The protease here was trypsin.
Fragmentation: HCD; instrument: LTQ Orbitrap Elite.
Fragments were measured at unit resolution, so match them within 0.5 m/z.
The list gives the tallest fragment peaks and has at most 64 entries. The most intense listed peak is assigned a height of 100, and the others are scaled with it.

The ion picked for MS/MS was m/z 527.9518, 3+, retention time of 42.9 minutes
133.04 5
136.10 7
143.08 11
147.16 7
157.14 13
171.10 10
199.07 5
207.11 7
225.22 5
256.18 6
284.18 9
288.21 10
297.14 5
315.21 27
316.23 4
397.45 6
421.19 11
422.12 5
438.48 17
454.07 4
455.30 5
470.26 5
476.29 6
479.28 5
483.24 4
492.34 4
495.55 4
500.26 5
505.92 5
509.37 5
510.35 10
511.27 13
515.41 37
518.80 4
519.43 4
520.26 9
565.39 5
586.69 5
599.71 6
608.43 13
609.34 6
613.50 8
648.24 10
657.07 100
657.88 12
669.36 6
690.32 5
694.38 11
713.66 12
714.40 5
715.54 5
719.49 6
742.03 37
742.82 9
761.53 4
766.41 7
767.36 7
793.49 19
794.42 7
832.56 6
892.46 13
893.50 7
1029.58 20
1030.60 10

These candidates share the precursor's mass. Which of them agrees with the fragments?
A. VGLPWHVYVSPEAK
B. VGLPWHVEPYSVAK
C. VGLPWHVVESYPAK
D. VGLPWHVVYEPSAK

VGLPWHVVESYPAK, candidate C.

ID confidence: almost certain
Peak identities: immonium Y = 136.10, y1 = 147.16, b2 = 157.14, y3 = 315.21, y7^2+ = 397.45, y11^3+ or y8-NH3^2+ = 438.48, b9^2+ = 509.37, y9^2+ = 515.41, y5 = 565.39, y10^2+ = 608.43, y11^2+ = 657.07, b6 = 690.32, y6 = 694.38, y12^2+ = 713.66, y13^2+ = 742.03, y7 = 793.49, y7 isotope = 794.42, y8 = 892.46, y8 isotope = 893.50, y9 = 1029.58, y9 isotope = 1030.60